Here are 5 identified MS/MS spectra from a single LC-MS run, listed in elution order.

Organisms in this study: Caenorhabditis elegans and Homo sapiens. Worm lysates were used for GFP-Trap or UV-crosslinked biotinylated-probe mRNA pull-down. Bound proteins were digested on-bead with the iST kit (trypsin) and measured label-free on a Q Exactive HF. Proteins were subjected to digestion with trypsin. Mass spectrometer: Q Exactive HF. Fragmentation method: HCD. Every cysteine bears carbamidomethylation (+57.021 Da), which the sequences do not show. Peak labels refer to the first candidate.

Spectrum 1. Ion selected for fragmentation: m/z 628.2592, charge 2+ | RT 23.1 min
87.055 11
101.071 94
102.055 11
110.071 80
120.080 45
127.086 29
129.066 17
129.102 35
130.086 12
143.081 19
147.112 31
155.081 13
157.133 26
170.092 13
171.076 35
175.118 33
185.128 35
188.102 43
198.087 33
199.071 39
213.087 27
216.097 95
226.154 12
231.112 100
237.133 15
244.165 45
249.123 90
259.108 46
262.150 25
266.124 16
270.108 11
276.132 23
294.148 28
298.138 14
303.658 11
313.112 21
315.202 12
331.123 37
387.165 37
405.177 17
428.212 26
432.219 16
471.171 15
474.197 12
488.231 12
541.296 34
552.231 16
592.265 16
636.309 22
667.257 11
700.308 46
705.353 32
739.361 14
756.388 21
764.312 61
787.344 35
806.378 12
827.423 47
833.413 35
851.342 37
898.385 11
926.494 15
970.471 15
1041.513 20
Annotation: y_1 +K at 147.112, y_2 +M[Oxidation] at 294.148, y_4 +EE at 552.231, y_5 +D at 667.257, y_6 +P at 764.312, y_7 +S at 851.342, b_3 +EFQ at 405.177, y_1-H2O at 129.102, y_1-NH3 at 130.086, y_4-CH4SO at 488.231, y_6-CH4SO at 700.308, y_7-CH4SO at 787.344, b_2-H2O at 259.108, b_3-H2O at 387.165, b_4-H2O at 474.197, a_1 at 102.055, a_2 at 249.123, internal PDEE at 471.171, imm(Q) at 101.071, imm(F) at 120.080
Candidate peptides:
* EFQSPDEEM[Oxidation]K, firm
Elemental formula: C52H78N12O22S | Explained intensity: 36% | Bonds covered: 6 of 9 | Organism: Homo sapiens
Looks chimeric with: NTDVAQSPEAPK (2+, m/z 628.81): b_2 at 216.097, y_2 at 244.165, y_3 at 315.202, b_3 at 331.123, y_5 at 541.296, y_7 at 756.388, y_8 at 827.423, y_9 at 926.494, y_10 at 1041.513

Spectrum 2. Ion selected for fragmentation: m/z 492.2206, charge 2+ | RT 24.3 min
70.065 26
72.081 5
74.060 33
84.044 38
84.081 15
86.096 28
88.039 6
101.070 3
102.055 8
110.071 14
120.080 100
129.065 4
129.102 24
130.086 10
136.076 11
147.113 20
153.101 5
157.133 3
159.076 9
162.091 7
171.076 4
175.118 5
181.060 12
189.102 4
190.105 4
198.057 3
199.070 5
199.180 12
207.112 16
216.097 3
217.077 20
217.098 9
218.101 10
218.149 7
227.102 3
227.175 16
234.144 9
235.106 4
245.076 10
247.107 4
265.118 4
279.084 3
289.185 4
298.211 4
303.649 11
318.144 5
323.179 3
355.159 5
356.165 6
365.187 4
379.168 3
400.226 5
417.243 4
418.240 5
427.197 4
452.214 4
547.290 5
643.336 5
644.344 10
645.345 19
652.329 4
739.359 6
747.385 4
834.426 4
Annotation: y_1 +K at 147.113, y_2 +S at 234.144, y_3 +M at 365.187, y_4 +S at 452.214, y_6 +SL at 652.329, y_7 +S at 739.359, b_2 +DE at 245.076, y_1-H2O at 129.102, y_1-NH3 at 130.086, y_4-NH3++ at 218.101, y_5-H2O at 547.290, a_1 at 88.039, a_2 at 217.077, imm(E-H2O) at 84.044, imm(K-NH3) at 84.081, imm(L/I) at 86.096, imm(E) at 102.055
Candidate peptides:
* DESSLSMSK, firm
Elemental formula: C38H66N10O18S | Explained intensity: 34% | Bonds covered: 6 of 8 | Organism: Homo sapiens

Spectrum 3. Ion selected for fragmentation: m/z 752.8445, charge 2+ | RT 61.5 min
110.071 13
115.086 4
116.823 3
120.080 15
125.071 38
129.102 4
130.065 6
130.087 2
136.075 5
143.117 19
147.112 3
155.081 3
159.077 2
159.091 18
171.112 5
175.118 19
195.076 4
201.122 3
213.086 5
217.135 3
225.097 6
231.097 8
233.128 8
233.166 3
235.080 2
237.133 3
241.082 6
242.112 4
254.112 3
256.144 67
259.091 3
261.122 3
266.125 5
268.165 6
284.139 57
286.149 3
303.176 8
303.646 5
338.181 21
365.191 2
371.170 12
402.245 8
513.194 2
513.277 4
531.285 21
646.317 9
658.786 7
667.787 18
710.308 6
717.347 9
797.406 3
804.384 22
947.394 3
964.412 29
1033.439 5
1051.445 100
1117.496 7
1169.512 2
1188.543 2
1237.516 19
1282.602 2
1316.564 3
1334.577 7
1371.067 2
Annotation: y_1 +R at 175.118, y_2 +Q at 303.176, y_3 +V at 402.245, y_4 +E at 531.285, y_5 +D at 646.317, y_6 +A at 717.347, y_7 +S at 804.384, y_8 +C at 964.412, y_9 +S at 1051.445, y_10 +W at 1237.516, y_11 +P at 1334.577, y_11++ at 667.787, b_2 +GL at 171.112, b_3 +P at 268.165, y_2-NH3 at 286.149, y_4-H2O at 513.277, y_8-NH3 at 947.394, y_9-H2O at 1033.439, y_11-H2O at 1316.564, y_11-H2O++ at 658.786, a_2 at 143.117, internal SA at 159.077, internal PW-CO at 256.144, internal PW at 284.139, internal PWS at 371.170, imm(W) at 159.091
Candidate peptides:
* GLPWSCSADEVQR, firm
Elemental formula: C63H97N19O22S | Explained intensity: 68% | Bonds covered: 11 of 12 | Organism: Homo sapiens

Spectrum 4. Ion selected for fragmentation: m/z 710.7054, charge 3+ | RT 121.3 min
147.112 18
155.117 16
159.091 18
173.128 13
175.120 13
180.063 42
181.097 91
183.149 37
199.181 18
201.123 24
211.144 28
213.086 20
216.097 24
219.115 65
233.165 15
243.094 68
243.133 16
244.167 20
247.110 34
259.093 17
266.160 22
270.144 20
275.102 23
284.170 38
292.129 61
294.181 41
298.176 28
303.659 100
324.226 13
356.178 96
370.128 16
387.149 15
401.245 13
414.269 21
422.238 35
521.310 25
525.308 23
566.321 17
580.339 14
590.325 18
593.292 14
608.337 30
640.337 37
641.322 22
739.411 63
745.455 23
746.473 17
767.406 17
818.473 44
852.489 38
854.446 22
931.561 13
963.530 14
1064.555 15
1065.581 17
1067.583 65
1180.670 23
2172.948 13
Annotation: y_1 +K at 147.112, y_2 +H at 284.170, y_4 +LQ at 525.308, y_5 +D at 640.337, y_6 +V at 739.411, y_7 +I at 852.489, y_9 +SQ at 1067.583, y_10 +L at 1180.670, b_2 +YQ at 292.129, y_2-H2O at 266.160, y_8-NH3 at 963.530, b_2-NH3 at 275.102, internal QEE at 387.149
Candidate peptides:
* YQEELSSLLSQIVDLQHK, firm
Elemental formula: C94H152N24O32 | Explained intensity: 26% | Bonds covered: 9 of 17 | Organism: Homo sapiens

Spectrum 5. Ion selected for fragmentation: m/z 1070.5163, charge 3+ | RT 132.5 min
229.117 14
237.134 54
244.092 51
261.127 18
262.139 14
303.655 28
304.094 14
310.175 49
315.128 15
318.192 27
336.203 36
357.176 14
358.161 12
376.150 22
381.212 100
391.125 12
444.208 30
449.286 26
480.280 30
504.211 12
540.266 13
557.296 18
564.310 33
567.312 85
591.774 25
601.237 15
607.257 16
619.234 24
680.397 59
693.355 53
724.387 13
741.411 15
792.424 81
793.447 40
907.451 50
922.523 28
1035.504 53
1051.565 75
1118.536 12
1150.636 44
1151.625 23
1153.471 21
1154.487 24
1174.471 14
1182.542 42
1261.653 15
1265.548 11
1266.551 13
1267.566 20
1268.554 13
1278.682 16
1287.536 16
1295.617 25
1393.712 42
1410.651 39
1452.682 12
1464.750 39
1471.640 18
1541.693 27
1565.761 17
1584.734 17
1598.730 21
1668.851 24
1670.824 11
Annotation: y_2 +YK at 310.175, y_3 +A at 381.212, y_4 +V at 480.280, y_5 +S at 567.312, y_6 +L at 680.397, y_8 +EI at 922.523, y_9 +E at 1051.565, y_10 +V at 1150.636, y_11 +Q at 1278.682, y_12 +D at 1393.712, y_13 +A at 1464.750, y_15 +GF at 1668.851, b_2 +HV at 237.134, b_3 +V at 336.203, b_4 +L at 449.286, b_5 +D at 564.310, b_6 +E at 693.355, b_7 +V at 792.424, b_8 +D at 907.451, b_9 +Q at 1035.504, b_10 +M[Oxidation] at 1182.542, b_10++ at 591.774, b_11 +L at 1295.617, b_12 +D at 1410.651, b_13 +M at 1541.693, y_11-NH3 at 1261.653, b_3-H2O at 318.192, internal LD at 229.117, internal DQ at 244.092, internal M[Oxidation]L at 261.127, internal DMG at 304.094, internal ADQ at 315.128, internal QVE at 357.176, internal LDE at 358.161, internal M[Oxidation]LD at 376.150, internal DQM[Oxidation] at 391.125, internal DQM[Oxidation]L at 504.211
Candidate peptides:
* HVVLDEVDQM[Oxidation]LDMGFADQVEEILSVAYK, firm
Elemental formula: C141H221N33O48S2 | Explained intensity: 74% | Bonds covered: 23 of 27 | Organism: Homo sapiens